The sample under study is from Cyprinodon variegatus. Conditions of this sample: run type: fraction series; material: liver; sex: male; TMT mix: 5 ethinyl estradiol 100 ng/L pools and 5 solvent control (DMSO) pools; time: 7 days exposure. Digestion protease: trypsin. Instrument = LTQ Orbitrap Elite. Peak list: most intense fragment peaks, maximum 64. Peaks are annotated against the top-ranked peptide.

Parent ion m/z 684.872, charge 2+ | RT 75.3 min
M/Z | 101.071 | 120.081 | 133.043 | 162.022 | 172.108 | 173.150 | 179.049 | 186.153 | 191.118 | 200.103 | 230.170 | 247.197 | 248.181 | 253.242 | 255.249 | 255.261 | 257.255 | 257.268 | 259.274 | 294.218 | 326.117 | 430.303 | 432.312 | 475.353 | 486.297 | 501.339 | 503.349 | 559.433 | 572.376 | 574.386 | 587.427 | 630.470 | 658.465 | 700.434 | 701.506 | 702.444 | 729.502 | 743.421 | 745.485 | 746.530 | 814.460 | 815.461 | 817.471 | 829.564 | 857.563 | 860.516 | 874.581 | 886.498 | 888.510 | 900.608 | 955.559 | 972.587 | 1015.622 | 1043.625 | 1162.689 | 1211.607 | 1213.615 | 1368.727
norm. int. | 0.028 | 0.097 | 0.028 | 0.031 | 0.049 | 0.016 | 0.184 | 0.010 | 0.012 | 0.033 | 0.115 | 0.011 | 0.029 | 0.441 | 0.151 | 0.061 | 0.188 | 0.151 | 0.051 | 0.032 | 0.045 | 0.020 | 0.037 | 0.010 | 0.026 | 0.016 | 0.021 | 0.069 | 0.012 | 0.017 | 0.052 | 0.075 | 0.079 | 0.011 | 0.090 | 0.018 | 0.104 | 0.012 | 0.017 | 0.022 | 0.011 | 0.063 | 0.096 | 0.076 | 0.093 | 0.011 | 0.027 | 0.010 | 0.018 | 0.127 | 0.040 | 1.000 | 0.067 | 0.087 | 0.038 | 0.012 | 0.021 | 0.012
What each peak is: b5 (972.59), y1 (179.05), tag ion (230.17), b3 (729.50), F immonium (120.08), b4 (857.56), a3 (701.51), b6 (1043.63), b2 (658.47), a4 (829.56), a2 (630.47), a1 (559.43), b1 (587.43), int(AQ-CO) (172.11), y2 (326.12), b5-NH3 (955.56), int(AQ) (200.10), Q immonium (101.07), C(cam) immonium (133.04), parent (1368.73)
Putative IDs:
  [TMT6plex]-K[TMT6plex]AAQDAFC[Carbamidomethyl] | 0.99
Formula: C54[13C]8H99N13[15N]2O17S | Calculated mass: 1367.7273 Da | Backbone bonds with an ion: 7 of 7 | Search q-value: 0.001 | Measured neutral mass: 1367.729 Da | Specificity: one end was not made by the enzyme | Order not shown by the fragments: none